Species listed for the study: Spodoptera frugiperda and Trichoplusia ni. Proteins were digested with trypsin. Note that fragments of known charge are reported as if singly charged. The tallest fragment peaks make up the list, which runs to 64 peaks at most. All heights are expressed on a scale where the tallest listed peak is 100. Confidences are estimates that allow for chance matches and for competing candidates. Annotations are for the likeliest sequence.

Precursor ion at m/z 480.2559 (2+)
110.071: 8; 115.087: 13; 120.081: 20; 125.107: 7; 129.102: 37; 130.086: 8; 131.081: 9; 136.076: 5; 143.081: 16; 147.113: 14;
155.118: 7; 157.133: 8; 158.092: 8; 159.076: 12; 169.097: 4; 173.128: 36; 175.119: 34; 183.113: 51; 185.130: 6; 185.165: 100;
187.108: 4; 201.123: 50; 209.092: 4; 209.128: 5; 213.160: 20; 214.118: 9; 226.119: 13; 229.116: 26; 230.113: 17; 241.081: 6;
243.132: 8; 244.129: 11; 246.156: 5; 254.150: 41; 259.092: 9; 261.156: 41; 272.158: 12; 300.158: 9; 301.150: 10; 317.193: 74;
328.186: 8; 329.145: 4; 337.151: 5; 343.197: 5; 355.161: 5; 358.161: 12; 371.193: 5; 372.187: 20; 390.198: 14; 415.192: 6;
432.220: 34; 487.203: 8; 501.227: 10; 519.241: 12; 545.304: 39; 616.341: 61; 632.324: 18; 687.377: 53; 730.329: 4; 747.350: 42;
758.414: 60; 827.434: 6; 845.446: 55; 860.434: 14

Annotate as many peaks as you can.
y1 +K: 147.113
y2 +N: 261.156
y3 +E: 390.198
y4 +E: 519.241
y5 +L: 632.324
y6 +D: 747.350
y7 +L: 860.434
b2 +VL: 213.160
b3 +D: 328.186
y1-H2O: 129.102
y1-NH3: 130.086
y2-NH3: 244.129
y3-H2O: 372.187
y4-H2O: 501.227
y6-NH3: 730.329
a2: 185.165
internal DLE: 358.161
internal DLEE: 487.203

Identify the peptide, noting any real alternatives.
- VLDLEENK - 99%

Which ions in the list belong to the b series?
b2 and b3.

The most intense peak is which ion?
At m/z 185.165: a2, corresponding to the first 2 residues (VL), charge 1+, minus CO.

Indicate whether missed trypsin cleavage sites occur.
No, none.

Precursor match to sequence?
The computed m/z is 480.2558; the error is therefore +0.1 ppm.